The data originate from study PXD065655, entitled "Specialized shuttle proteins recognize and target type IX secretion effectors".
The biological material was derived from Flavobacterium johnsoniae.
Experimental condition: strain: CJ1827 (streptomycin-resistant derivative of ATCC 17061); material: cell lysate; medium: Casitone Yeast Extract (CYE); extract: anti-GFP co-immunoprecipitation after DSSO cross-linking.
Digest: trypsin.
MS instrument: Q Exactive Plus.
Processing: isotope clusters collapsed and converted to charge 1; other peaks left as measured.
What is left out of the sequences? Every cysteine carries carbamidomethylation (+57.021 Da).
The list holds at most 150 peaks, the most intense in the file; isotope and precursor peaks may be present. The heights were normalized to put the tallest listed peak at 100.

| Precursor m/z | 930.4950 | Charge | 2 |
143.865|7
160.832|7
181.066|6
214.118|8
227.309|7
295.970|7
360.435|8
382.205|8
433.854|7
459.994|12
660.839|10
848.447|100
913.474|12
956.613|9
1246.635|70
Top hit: VNLTSVGGNAVPTTSSISR
P(correct): 0.60
Observed mass: 1858.975 Da
Peak assignments: 214.12 b2; 848.45 y8; 913.47 b10; 1246.64 y13